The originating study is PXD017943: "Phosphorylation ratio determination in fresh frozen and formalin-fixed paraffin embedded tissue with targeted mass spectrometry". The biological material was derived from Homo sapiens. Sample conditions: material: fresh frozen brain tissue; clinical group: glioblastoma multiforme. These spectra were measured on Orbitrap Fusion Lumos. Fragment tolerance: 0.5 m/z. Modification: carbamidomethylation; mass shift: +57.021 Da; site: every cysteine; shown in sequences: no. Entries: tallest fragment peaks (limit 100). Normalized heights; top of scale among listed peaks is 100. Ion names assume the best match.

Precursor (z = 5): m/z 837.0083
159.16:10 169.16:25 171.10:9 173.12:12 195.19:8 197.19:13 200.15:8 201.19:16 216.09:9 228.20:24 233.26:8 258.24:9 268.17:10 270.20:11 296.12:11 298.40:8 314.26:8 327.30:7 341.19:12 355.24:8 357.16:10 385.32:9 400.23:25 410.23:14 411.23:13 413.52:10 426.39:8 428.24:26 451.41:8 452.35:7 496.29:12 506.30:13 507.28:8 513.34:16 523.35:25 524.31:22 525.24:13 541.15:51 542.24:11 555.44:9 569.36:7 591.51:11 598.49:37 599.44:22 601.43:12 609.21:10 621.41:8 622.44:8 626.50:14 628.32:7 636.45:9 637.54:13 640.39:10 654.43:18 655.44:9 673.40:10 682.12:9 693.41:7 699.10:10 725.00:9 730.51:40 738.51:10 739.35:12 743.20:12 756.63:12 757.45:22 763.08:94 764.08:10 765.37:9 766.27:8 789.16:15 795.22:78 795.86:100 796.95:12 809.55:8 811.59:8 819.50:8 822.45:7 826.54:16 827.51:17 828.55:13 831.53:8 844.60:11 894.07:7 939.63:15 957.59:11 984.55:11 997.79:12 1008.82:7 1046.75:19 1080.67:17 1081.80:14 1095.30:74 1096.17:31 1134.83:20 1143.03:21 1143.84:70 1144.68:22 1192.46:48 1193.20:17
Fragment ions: 400.23: y3, 598.49: y5, 765.37: y6, 738.51: y13(2+), 831.53: y14(2+), 730.51: y19(3+), 763.08: y20(3+), 1192.46: y21(2+), 795.22: y21(3+), 894.07: y24(3+), 201.19: b2, 314.26: b3, 428.24: b4, 654.43: b6, 826.54: b8, 410.23: b4-18, 523.35: b5-18, 693.41: b7-18, 809.55: b8-17, 173.12: a2, 513.34: a5, 1095.30: b22(2+) or y19(2+), 1143.84: y20(2+) or b23-18(2+), 159.16: imm(W), 655.44: b6+i
Proposed sequence: EALNIIGDISTSTVSTPVPPPVDDTWLQSASSHS[+79.9663]PTPQR, medium or EALNIIGDISTSTVSTPVPPPVDDTWLQSAS[+79.9663]SHSPTPQR, very low
Protein: Dynamin-2 (DNM2, P50570); Measured neutral mass: 4180.005 Da